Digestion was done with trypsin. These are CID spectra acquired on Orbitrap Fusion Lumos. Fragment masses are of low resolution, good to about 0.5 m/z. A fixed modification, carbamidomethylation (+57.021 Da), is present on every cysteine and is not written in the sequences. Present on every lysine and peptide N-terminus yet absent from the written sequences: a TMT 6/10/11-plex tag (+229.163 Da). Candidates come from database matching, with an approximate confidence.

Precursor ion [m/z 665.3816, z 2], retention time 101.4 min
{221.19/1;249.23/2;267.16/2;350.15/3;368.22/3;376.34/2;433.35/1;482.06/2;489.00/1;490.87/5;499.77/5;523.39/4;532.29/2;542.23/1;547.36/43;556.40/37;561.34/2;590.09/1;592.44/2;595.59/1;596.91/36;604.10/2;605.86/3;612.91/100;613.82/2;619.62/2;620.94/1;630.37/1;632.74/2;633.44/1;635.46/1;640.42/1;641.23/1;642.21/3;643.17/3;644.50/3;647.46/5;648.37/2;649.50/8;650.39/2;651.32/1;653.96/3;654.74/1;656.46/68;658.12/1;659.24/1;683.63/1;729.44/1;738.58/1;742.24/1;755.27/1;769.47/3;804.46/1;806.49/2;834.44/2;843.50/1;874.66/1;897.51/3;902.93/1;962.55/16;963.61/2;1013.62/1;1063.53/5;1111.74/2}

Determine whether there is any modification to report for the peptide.
None to report.

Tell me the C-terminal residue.
Residue: serine (S).

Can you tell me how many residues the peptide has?
10 residues long.

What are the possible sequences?
1. SPQQVQTLLS	0.98

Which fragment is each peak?
656.46 [parent-H2O++] | 769.47 [b5] | 897.51 [b6] | 1111.74 [b8]

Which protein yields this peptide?
Conserved oligomeric Golgi complex subunit 6 (COG6, Q9Y2V7), residues 648 to 657.

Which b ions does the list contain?
b5, b6 and b8.

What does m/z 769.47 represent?
m/z 769.47 corresponds to b5, i.e. the first 5 residues (SPQQV), charge 1+.